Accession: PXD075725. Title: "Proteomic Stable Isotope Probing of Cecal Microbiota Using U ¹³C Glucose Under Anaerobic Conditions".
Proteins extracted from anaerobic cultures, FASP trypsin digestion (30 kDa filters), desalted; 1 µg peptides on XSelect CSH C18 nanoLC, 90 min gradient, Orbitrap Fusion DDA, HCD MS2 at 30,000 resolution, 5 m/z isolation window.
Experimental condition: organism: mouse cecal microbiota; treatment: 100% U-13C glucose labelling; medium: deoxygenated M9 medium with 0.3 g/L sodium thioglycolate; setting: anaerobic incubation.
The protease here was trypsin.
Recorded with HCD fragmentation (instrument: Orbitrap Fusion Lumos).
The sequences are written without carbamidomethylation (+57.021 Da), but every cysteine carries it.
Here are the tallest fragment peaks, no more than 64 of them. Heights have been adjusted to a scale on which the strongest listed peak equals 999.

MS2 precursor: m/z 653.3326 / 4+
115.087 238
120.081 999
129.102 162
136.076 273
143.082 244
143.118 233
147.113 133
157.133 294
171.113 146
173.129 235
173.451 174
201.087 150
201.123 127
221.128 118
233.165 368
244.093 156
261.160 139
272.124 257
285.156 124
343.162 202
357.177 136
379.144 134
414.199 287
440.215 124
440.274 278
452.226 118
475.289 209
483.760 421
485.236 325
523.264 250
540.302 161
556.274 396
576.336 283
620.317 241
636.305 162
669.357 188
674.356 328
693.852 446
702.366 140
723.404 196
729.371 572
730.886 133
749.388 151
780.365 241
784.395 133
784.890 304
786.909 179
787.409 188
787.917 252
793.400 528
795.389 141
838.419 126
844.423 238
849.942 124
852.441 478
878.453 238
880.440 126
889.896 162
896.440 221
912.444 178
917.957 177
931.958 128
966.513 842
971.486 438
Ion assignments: no ion series assigned
Match: unidentified